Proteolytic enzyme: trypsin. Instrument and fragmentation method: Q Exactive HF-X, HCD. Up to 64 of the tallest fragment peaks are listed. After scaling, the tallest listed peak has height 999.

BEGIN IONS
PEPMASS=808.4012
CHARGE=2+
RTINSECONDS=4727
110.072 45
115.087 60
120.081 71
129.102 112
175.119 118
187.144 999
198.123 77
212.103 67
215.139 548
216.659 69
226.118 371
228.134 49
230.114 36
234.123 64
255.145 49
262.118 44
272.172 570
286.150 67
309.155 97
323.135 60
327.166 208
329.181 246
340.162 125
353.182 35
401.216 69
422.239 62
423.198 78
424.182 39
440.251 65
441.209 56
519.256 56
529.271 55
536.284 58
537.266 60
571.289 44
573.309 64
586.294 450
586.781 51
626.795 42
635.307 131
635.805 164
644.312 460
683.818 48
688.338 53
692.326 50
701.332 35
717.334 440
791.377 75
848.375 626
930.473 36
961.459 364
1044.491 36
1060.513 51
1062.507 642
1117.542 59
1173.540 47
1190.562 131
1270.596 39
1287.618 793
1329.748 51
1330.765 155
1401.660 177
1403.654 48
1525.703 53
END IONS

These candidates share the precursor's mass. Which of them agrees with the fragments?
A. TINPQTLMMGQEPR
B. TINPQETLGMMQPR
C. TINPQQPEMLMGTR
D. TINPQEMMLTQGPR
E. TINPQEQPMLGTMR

(A)
The matched b and y ions number 16 for A, 10 for B, 9 for C, 10 for D and 9 for E.

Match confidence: very strong
Peak identities:
175.12  y1 +R
272.17  y2 +P
401.22  y3 +E
529.27  y4 +Q
586.29  y5 +G
717.33  y6 +M
848.38  y7 +M
961.46  y8 +L
1062.51  y9 +T
1190.56  y10 +Q
1287.62  y11 +P
644.31  y11²⁺
1401.66  y12 +N
701.33  y12²⁺
215.14  b2 +TI
329.18  b3 +N
255.15  y2-NH3
1044.49  y9-H2O
1173.54  y10-NH3
586.78  y10-H2O²⁺
1270.60  y11-NH3
635.31  y11-H2O²⁺
635.81  y11-NH3²⁺
692.33  y12-H2O²⁺
536.28  b5-H2O
537.27  b5-NH3
187.14  a2
198.12  PQ-CO internal
212.10  NP internal
226.12  PQ internal
228.13  IN internal
230.11  QT internal
309.16  PQT-H2O internal
327.17  PQT internal
340.16  NPQ internal
440.25  PQTL internal
441.21  NPQT internal
571.29  PQTLM internal